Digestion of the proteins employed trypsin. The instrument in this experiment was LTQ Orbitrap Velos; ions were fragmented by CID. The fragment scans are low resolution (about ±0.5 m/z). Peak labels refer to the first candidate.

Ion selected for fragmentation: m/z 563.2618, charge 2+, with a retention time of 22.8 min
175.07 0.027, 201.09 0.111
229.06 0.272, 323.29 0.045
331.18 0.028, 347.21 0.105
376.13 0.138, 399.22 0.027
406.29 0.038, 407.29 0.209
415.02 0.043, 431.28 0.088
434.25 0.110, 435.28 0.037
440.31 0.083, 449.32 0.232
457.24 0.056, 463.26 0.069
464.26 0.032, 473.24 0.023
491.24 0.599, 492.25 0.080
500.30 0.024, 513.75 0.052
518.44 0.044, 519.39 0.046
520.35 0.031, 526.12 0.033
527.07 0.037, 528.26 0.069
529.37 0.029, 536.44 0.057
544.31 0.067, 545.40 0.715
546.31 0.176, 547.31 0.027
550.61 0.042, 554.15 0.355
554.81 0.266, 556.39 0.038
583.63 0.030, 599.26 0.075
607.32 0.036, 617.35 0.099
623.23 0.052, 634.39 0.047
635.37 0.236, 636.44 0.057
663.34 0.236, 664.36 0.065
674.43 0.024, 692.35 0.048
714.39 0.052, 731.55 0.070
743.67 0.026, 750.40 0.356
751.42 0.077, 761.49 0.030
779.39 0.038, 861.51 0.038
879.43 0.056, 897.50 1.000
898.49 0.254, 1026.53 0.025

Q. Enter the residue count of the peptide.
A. Length: 11 residues.

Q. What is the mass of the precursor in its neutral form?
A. Result 1124.509 Da; calc: (m/z − 1.00728) × 2.

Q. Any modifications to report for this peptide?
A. No reportable modification.

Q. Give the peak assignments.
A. 175.07 y1; 347.21 y3; 434.25 y4; 491.24 y5; 663.34 y7; 750.40 y8; 897.50 y9; 449.32 y9²⁺; 1026.53 y10; 513.75 y10²⁺; 229.06 b2; 376.13 b3; 463.26 b4; 635.37 b6; 692.35 b7; 779.39 b8; 473.24 y5-H2O; 544.31 y6-H2O; 879.43 y9-H2O; 440.31 y9-H2O²⁺; 617.35 b6-H2O; 674.43 b7-H2O; 761.49 b8-H2O; 201.09 a2; 607.32 a6; 554.15 prec-H2O²⁺; 492.25 y5 iso1; 636.44 b6 iso1; 898.49 y9 iso1

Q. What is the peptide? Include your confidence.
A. VEFSTAGSGDR
How sure: 99%